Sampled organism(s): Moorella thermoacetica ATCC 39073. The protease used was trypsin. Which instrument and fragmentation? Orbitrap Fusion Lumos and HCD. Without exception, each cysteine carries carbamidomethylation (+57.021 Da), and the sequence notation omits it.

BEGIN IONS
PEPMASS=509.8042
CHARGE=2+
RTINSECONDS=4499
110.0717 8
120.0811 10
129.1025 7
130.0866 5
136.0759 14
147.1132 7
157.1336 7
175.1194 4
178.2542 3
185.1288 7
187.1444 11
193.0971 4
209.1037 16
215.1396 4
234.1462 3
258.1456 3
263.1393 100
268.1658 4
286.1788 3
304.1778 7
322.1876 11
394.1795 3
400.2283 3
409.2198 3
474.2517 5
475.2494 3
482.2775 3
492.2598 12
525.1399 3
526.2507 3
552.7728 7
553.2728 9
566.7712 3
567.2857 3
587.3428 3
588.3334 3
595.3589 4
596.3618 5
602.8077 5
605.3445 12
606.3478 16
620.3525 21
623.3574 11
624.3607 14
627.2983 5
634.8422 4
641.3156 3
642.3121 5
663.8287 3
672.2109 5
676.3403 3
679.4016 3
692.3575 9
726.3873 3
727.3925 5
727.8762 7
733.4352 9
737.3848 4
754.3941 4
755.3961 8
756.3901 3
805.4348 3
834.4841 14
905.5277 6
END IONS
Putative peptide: LATLGQFLR (prob. 98%)
Modifications: none
Elemental formula: C47H79N13O12
Error: -3.2 ppm
Bonds covered: 5 of 8
Precursor neutral mass: 1017.594 Da
Peak assignments:
120.0811 → Imm-F
157.1336 → a2+
175.1194 → y1+
185.1288 → b2+
268.1658 → b3-H2O+
286.1788 → b3+
620.3525 → y5+
733.4352 → y6+
834.4841 → y7+
905.5277 → y8+